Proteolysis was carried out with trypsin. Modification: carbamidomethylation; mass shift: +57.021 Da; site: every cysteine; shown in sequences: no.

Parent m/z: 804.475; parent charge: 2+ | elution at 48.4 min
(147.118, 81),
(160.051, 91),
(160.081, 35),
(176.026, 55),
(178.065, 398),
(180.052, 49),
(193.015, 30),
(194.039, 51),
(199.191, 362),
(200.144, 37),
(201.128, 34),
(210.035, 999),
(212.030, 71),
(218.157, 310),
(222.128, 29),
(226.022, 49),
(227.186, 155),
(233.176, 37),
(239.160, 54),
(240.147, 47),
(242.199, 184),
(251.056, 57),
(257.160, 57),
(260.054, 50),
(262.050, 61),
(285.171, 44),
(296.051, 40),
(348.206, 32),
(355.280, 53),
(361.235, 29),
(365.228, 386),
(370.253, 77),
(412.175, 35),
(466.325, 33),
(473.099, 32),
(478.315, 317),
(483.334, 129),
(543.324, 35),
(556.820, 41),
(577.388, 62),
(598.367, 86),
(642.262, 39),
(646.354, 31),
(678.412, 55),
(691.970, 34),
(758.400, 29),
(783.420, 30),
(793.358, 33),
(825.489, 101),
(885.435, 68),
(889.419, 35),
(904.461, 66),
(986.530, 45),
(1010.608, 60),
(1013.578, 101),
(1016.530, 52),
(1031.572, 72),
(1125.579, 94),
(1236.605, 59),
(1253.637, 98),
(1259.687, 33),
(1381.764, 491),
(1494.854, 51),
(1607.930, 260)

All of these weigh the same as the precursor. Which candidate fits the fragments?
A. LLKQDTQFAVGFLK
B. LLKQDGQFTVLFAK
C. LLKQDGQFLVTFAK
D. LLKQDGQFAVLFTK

Result: B, LLKQDGQFTVLFAK. b and y ions matched in the spectrum: 8 for A, 16 for B, 13 for C and 11 for D.

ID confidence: secure
Peak identities: y12 (1381.764) | y3 (365.228) | a2 (199.191) | y4 (478.315) | y2 (218.157) | prec (1607.930) | b2 (227.186) | b4 (483.334) | b9-H2O (1013.578) | y7 (825.489) | y11 (1253.637) | y10 (1125.579) | b5 (598.367) | y1 (147.118) | internal LKQ (370.253) | b9 (1031.572) | y5 (577.388) | y9 (1010.608) | y11-NH3 (1236.605) | y6 (678.412) | b3 (355.280) | y13 (1494.854) | b10-H2O^2 (556.820) | y2-H2O (200.144) | y2-NH3 (201.128) | b4-NH3 (466.325) | y3-NH3 (348.206) | b7 (783.420)